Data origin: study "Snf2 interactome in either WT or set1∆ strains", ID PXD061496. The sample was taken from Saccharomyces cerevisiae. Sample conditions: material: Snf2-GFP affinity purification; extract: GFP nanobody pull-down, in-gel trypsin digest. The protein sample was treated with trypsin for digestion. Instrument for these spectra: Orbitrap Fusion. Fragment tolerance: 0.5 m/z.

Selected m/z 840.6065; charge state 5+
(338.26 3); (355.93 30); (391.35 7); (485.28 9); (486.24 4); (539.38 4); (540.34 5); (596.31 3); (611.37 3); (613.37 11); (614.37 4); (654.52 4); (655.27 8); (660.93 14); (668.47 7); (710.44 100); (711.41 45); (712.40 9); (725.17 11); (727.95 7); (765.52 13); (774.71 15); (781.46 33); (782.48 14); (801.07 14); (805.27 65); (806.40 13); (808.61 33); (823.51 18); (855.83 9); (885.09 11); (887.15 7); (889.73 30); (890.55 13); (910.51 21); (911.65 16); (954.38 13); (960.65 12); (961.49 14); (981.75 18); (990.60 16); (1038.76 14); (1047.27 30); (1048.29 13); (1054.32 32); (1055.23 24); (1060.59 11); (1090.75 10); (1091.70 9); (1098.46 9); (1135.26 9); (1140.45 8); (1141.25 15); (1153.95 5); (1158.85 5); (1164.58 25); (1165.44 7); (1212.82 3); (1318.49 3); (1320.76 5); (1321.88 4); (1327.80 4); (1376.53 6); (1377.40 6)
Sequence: NPFNKPNIETGENHN(+0.98)GQSISNENDVKPISIEAPQFYR
Est. probability: 35%
Alternative assignments: N(+0.98)PFNKPNIETGENHNGQSISNENDVKPISIEAPQFYR, 20%; NPFN(+0.98)KPNIETGENHNGQSISNENDVKPISIEAPQFYR, 10%; NPFNKPN(+0.98)IETGENHNGQSISNENDVKPISIEAPQFYR, 10%
Positional isomers that this scan does not fully resolve.
Observed mass: 4197.996 Da
Labelled peaks for the leading candidate:
338.26  y2
485.28  y3
613.37  y4
710.44  y5
355.93  y5(2+)
781.46  y6
391.35  y6(2+)
910.51  y7
1320.76  y11
725.17  y12(2+)
774.71  y13(2+)
1054.32  y18(2+)
990.60  b18(2+)
1047.27  b19(2+)
1090.75  b20(2+)
808.61  b22(3+)
885.09  b24(3+)
960.65  b26(3+)
1140.45  b31(3+)
596.31  y4-NH3
981.75  b18-H2O(2+)
660.93  y11(2+) or b18(3+)
614.37  y4+i
711.41  y5+i
782.48  y6+i
1321.88  y11+i